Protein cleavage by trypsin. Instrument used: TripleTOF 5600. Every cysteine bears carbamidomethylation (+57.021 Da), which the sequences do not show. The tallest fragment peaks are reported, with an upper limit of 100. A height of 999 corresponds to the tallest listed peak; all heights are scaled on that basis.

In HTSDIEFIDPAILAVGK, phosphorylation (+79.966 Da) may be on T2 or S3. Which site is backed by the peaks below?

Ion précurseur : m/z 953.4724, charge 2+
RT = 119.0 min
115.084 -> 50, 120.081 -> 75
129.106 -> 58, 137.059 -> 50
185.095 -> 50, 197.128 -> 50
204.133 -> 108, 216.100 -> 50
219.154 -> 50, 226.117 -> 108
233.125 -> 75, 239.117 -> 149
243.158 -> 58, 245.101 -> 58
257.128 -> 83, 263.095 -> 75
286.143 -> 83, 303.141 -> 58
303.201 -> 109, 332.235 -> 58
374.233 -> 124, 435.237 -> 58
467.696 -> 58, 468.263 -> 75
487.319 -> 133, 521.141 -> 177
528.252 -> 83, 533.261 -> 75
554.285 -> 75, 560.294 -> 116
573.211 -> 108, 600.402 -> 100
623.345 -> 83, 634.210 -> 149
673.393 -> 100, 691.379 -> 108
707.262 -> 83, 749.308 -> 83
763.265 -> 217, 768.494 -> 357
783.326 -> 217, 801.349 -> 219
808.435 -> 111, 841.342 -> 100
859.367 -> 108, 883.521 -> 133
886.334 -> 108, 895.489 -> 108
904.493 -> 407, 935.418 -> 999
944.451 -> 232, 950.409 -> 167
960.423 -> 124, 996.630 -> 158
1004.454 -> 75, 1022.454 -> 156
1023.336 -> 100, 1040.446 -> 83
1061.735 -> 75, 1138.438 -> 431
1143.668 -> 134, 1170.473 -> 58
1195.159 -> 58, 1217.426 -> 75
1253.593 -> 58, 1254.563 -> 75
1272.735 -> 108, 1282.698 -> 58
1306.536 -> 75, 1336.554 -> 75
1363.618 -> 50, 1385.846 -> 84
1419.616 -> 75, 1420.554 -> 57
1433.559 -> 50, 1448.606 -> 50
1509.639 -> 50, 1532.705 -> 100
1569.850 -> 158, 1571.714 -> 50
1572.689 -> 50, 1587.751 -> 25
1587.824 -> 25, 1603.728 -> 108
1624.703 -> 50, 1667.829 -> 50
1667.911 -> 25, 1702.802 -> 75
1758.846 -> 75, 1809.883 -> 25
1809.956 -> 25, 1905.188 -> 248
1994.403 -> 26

On the basis of b2+ at 239.117 and y15+ at 1667.829, the site that fits is S3, not T2. The modification is placed on S3, which gives HTS[Phospho]DIEFIDPAILAVGK.

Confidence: firm
Annotation: 1138.438: b9+, 904.493: precursor-H3PO4++, 768.494: y8+, 944.451: precursor-H2O++, 763.265: b6+, 521.141: b4+, 1569.850: y15-H3PO4+, 239.117: b2+, 1143.668: y11+, 487.319: y5+, 883.521: y9+, 374.233: y4+, 303.201: y3+, 1272.735: y12+, 204.133: y2+, 1603.728: b14+, 600.402: y6+, 1532.705: b13+, 120.081: immonium F, 1306.536: b11+, 1419.616: b12+, 1702.802: b15+, 1667.829: y15+